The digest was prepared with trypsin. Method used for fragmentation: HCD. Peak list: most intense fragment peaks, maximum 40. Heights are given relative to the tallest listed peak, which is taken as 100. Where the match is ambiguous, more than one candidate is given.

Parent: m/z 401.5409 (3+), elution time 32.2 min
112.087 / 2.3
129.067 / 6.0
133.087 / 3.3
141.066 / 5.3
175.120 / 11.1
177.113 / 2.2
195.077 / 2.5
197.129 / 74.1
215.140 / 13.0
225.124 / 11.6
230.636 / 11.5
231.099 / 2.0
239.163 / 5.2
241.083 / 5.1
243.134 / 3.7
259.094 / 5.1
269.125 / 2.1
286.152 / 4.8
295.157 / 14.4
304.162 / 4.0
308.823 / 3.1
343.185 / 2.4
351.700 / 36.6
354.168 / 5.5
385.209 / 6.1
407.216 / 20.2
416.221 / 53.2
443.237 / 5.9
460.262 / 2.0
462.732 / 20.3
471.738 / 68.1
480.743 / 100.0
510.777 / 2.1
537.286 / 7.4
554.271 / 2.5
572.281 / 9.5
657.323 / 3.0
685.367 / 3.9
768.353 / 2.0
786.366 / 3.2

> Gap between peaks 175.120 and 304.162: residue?
The spacing of 129.042 matches glutamate (E), whose residue mass is 129.043.

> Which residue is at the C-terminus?
The residue is arginine (R).

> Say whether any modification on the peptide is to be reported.
No, none to report.

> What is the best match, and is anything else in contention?
ELEELERER
Confidence: almost certain, 99%
Also possible: none in contention

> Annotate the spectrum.
y7^2+ = 480.743 | y7-H2O^2+ = 471.738 | y6^2+ = 416.221 | y5^2+ = 351.700 | y6-H2O^2+ = 407.216 | y4^2+ = 295.157 | a2 = 215.140 | b2-H2O = 225.124 | y3^2+ = 230.636 | y1 = 175.120 | y4-NH3 = 572.281 | y8^2+ = 537.286 | y3-NH3 = 443.237 | b3-H2O = 354.168 | int EE = 259.094 | int EE-H2O = 241.083 | y2-H2O = 286.152 | y2 = 304.162 | y5-NH3 = 685.367 | b2 = 243.134 | y5-NH3^2+ = 343.185 | imm R-NH3 = 112.087 | int EE-CO = 231.099 | y3 = 460.262

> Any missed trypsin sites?
No cut occurred after R7, so the count is 1.

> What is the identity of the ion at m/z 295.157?
Ion: y4^2+. m/z: 295.157. Corresponds to the last 4 residues (ERER), charge 2+.

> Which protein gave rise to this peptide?
A-kinase anchor protein 17A (AKAP17A, Q02040), residues 308 to 316.